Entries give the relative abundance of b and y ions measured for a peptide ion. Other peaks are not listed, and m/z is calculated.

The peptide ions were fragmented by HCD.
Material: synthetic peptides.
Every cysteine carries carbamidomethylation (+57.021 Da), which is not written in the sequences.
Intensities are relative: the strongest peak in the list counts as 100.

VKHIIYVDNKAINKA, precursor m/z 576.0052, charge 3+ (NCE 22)
mz=749.922 | relInt=100 | label=y13(2+)
mz=228.171 | relInt=38 | label=b2
mz=379.730 | relInt=25 | label=y7(2+)
mz=681.393 | relInt=25 | label=y12(2+)

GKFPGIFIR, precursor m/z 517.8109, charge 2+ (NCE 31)
mz=702.430 | relInt=100 | label=y6
mz=186.124 | relInt=37 | label=b2
mz=333.192 | relInt=33 | label=b3
mz=849.498 | relInt=26 | label=y7
mz=351.719 | relInt=16 | label=y6(2+)
mz=605.377 | relInt=9 | label=y5
mz=425.253 | relInt=7 | label=y7(2+)
mz=175.119 | relInt=3 | label=y1
mz=435.271 | relInt=3 | label=y3
mz=548.355 | relInt=1 | label=y4

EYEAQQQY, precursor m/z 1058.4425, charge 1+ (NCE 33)
mz=293.113 | relInt=100 | label=b2
mz=422.156 | relInt=78 | label=b3
mz=182.081 | relInt=36 | label=y1
mz=493.193 | relInt=29 | label=b4
mz=621.251 | relInt=27 | label=b5
mz=310.140 | relInt=22 | label=y2
mz=749.310 | relInt=19 | label=b6
mz=438.198 | relInt=17 | label=y3
mz=877.369 | relInt=5 | label=b7
mz=566.257 | relInt=3 | label=y4
mz=766.337 | relInt=3 | label=y6

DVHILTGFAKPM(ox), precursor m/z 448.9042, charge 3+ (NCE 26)
mz=462.238 | relInt=100 | label=y4
mz=263.106 | relInt=48 | label=y2
mz=465.246 | relInt=37 | label=b4
mz=666.328 | relInt=35 | label=y6
mz=578.330 | relInt=30 | label=b5
mz=305.157 | relInt=26 | label=y5(2+)
mz=352.162 | relInt=23 | label=b3
mz=609.307 | relInt=23 | label=y5
mz=391.201 | relInt=19 | label=y3
mz=736.399 | relInt=17 | label=b7
mz=679.377 | relInt=7 | label=b6
mz=340.192 | relInt=6 | label=b6(2+)
mz=767.376 | relInt=5 | label=y7
mz=231.623 | relInt=4 | label=y4(2+)
mz=333.668 | relInt=4 | label=y6(2+)
mz=384.191 | relInt=4 | label=y7(2+)
mz=368.703 | relInt=3 | label=b7(2+)
mz=166.053 | relInt=2 | label=y1
mz=215.103 | relInt=2 | label=b2
mz=565.805 | relInt=2 | label=y10(2+)
mz=883.467 | relInt=2 | label=b8

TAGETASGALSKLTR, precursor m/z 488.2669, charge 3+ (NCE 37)
mz=932.552 | relInt=100 | label=y9
mz=604.378 | relInt=65 | label=y5
mz=173.092 | relInt=64 | label=b2
mz=845.520 | relInt=62 | label=y8
mz=717.462 | relInt=41 | label=y6
mz=466.780 | relInt=36 | label=y9(2+)
mz=1003.589 | relInt=29 | label=y10
mz=502.298 | relInt=21 | label=y10(2+)
mz=788.499 | relInt=20 | label=y7
mz=517.346 | relInt=18 | label=y4
mz=389.251 | relInt=17 | label=y3
mz=423.264 | relInt=17 | label=y8(2+)
mz=552.822 | relInt=15 | label=y11(2+)
mz=175.119 | relInt=14 | label=y1
mz=230.114 | relInt=14 | label=b3
mz=1104.637 | relInt=14 | label=y11
mz=276.167 | relInt=11 | label=y2
mz=359.235 | relInt=8 | label=y6(2+)
mz=645.854 | relInt=8 | label=y13(2+)
mz=359.156 | relInt=6 | label=b4
mz=302.692 | relInt=5 | label=y5(2+)
mz=394.753 | relInt=5 | label=y7(2+)

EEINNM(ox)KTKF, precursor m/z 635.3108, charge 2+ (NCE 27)
mz=259.092 | relInt=100 | label=b2
mz=506.268 | relInt=90 | label=y8(2+)
mz=898.445 | relInt=80 | label=y7
mz=294.181 | relInt=50 | label=y2
mz=552.771 | relInt=50 | label=b9(2+)
mz=1011.529 | relInt=40 | label=y8
mz=395.229 | relInt=30 | label=y3
mz=570.790 | relInt=30 | label=y9(2+)
mz=784.402 | relInt=30 | label=y6
mz=976.440 | relInt=30 | label=b8
mz=166.086 | relInt=20 | label=y1
mz=449.726 | relInt=20 | label=y7(2+)
mz=523.324 | relInt=20 | label=y4
mz=670.359 | relInt=20 | label=y5
mz=372.177 | relInt=10 | label=b3

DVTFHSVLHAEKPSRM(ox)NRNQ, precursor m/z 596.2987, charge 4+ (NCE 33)
mz=147.076 | relInt=100 | label=y1
mz=640.659 | relInt=86 | label=y16(3+)
mz=215.103 | relInt=64 | label=b2
mz=673.833 | relInt=57 | label=y11(2+)
mz=723.364 | relInt=47 | label=y18(3+)
mz=742.363 | relInt=34 | label=y12(2+)
mz=594.972 | relInt=32 | label=y15(3+)
mz=891.955 | relInt=32 | label=y15(2+)
mz=316.150 | relInt=27 | label=b3
mz=573.793 | relInt=27 | label=y9(2+)
mz=689.682 | relInt=26 | label=y17(3+)
mz=495.244 | relInt=23 | label=y12(3+)
mz=638.315 | relInt=23 | label=y10(2+)
mz=798.905 | relInt=20 | label=y13(2+)
mz=509.746 | relInt=19 | label=y8(2+)
mz=554.283 | relInt=18 | label=b10(2+)
mz=848.439 | relInt=14 | label=y14(2+)
mz=899.462 | relInt=14 | label=b8
mz=518.764 | relInt=8 | label=b9(2+)
mz=786.378 | relInt=8 | label=b7
mz=532.939 | relInt=7 | label=y13(3+)
mz=600.278 | relInt=7 | label=b5
mz=960.484 | relInt=5 | label=y16(2+)
mz=417.220 | relInt=4 | label=y3
mz=618.804 | relInt=4 | label=b11(2+)
mz=261.119 | relInt=3 | label=y2
mz=344.158 | relInt=3 | label=b6(2+)
mz=449.558 | relInt=3 | label=y11(3+)
mz=565.962 | relInt=3 | label=y14(3+)

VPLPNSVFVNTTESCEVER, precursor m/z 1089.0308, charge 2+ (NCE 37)
mz=1470.653 | relInt=100 | label=y12
mz=197.128 | relInt=99 | label=b2
mz=1224.516 | relInt=90 | label=y10
mz=1323.584 | relInt=59 | label=y11
mz=779.335 | relInt=47 | label=y6
mz=1110.473 | relInt=39 | label=y9
mz=175.119 | relInt=38 | label=y1
mz=1867.849 | relInt=32 | label=y16
mz=1009.425 | relInt=31 | label=y8
mz=1656.753 | relInt=21 | label=y14
mz=403.230 | relInt=20 | label=y3
mz=908.378 | relInt=15 | label=y7
mz=1770.796 | relInt=14 | label=y15
mz=310.213 | relInt=12 | label=b3
mz=1569.721 | relInt=10 | label=y13
mz=692.303 | relInt=9 | label=y5
mz=608.340 | relInt=8 | label=b6
mz=1980.933 | relInt=8 | label=y17
mz=532.273 | relInt=7 | label=y4
mz=934.428 | relInt=6 | label=y16(2+)

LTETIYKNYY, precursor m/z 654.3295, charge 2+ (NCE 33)
mz=215.139 | relInt=100 | label=b2
mz=587.282 | relInt=67 | label=y4
mz=750.346 | relInt=67 | label=y5
mz=182.081 | relInt=65 | label=y1
mz=445.229 | relInt=37 | label=b4
mz=345.145 | relInt=26 | label=y2
mz=344.182 | relInt=25 | label=b3
mz=964.477 | relInt=25 | label=y7
mz=963.515 | relInt=19 | label=b8
mz=863.430 | relInt=14 | label=y6
mz=459.187 | relInt=13 | label=y3
mz=1093.520 | relInt=10 | label=y8
mz=558.313 | relInt=7 | label=b5
mz=1126.578 | relInt=6 | label=b9
mz=1194.568 | relInt=5 | label=y9
mz=721.377 | relInt=4 | label=b6
mz=849.472 | relInt=3 | label=b7
mz=432.219 | relInt=1 | label=y6(2+)